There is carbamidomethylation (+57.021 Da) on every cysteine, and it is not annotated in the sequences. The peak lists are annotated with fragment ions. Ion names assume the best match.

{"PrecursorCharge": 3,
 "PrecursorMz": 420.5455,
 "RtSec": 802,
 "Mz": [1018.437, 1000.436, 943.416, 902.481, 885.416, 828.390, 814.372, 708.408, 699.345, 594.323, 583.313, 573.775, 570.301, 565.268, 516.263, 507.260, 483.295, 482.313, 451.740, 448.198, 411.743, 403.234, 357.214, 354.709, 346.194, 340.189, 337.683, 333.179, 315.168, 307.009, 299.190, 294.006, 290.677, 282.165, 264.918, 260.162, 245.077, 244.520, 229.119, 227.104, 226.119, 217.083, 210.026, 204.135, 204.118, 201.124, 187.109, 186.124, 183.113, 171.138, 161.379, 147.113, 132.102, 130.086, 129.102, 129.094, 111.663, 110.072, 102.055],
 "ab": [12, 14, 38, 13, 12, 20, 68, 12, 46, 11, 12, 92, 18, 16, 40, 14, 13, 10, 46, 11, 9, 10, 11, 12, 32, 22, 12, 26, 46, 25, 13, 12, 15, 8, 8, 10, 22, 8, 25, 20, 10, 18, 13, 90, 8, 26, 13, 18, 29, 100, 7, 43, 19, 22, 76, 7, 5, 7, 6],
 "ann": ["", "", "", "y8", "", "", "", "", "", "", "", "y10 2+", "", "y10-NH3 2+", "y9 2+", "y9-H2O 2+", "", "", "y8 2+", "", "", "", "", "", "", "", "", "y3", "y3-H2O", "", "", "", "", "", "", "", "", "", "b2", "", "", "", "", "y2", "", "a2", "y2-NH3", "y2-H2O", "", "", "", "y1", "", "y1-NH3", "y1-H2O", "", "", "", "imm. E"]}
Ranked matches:
* LDELRGQDEGK, probability 99%
PTMs: none; Formula: C51H86N16O21; Precursor error: -0.5 ppm; Share of listed intensity explained: 44%; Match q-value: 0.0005; From protein: Surfeit locus protein 6 (SURF6, O75683); Position in protein: 250-260

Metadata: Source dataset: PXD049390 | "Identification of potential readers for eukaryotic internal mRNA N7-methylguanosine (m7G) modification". The sample material stems from Homo sapiens. Conditions of this sample: strain: HepG2; material: cell lysate; extract: biotinylated RNA probe streptavidin pull-down; fraction: gel band 06. Proteins were digested with trypsin. Instrument of acquisition: Orbitrap Fusion Lumos.